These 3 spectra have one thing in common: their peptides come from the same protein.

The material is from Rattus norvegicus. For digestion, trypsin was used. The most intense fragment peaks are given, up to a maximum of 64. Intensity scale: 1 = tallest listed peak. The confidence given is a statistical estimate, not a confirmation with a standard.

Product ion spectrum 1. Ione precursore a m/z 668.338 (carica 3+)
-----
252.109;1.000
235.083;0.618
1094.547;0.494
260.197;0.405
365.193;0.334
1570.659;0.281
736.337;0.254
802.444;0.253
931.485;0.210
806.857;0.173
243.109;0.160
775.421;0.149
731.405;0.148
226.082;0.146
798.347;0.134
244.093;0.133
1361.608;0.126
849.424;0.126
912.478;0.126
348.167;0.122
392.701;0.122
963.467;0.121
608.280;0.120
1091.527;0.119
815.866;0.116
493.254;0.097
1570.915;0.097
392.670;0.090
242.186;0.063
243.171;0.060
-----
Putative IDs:
1. NHLQDQLNQHGEESIKL (confidence 99%)
Fragment annotation:
  252.11 b2
  235.08 b2-NH3
  260.20 y2
  365.19 b3
  736.34 b6
  806.86 b14-H2O^2
  243.11 NQ internal
  775.42 y7
  244.09 QD internal
  849.42 b7
  912.48 y8
  348.17 b3-NH3
  963.47 b8
  608.28 b5
  1091.53 b9
  815.87 b14^2
  493.25 b4
  242.19 y2-H2O
  243.17 y2-NH3

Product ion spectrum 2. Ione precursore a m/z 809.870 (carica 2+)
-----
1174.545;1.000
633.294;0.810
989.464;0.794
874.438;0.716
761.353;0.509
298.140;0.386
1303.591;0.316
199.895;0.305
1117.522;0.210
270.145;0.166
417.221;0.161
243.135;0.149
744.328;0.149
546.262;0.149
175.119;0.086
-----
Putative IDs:
1. DSLEGQDLQSENQR (confidence 99%)
Fragment annotation:
  1174.55 y10
  633.29 y5
  989.46 y8
  874.44 y7
  761.35 y6
  298.14 b3-H2O
  1303.59 y11
  1117.52 y9
  417.22 y3
  243.14 LE internal
  744.33 y6-NH3
  546.26 y4
  175.12 y1

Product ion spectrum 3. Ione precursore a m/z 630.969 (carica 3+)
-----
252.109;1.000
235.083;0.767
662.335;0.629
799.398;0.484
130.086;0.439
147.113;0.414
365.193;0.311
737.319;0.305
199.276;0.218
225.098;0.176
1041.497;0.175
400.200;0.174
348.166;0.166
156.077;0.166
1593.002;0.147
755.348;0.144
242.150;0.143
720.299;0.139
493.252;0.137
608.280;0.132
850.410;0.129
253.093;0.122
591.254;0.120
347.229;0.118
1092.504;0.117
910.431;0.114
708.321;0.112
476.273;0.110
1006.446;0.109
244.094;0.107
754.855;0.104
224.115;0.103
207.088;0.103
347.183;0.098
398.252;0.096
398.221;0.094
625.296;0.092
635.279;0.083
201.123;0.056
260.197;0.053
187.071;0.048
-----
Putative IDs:
1. NHLQDQ[Deamidated]LNQHGEESIK (confidence 99%)
Fragment annotation:
  252.11 b2
  235.08 b2-NH3
  662.34 y6
  799.40 y7
  130.09 y1-NH3
  147.11 y1
  365.19 b3
  737.32 b6
  1041.50 y9
  400.20 y7^2
  348.17 b3-NH3
  755.35 y13-NH3^2
  242.15 LQ internal
  720.30 b6-NH3
  493.25 b4
  608.28 b5
  850.41 b7
  591.25 b5-NH3
  347.23 y3
  1092.50 b9
  910.43 y8-NH3
  708.32 b12^2
  476.27 y4
  244.09 QD internal
  754.86 y13-H2O^2
  224.12 a2
  347.18 b3-H2O
  625.30 precursor-NH3^3
  635.28 b11-NH3^2
  201.12 SI internal
  260.20 y2
  187.07 GE internal

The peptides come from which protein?
Lipoprotein(a) like 2, pseudogene (Lpal2, D3ZVB6).

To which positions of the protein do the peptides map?
NHLQDQLNQHGEESIK (59-74), NHLQDQLNQHGEESIKL (59-75), DSLEGQDLQSENQR (91-104).

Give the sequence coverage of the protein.
Coverage by residue: 31 of 166 (19%).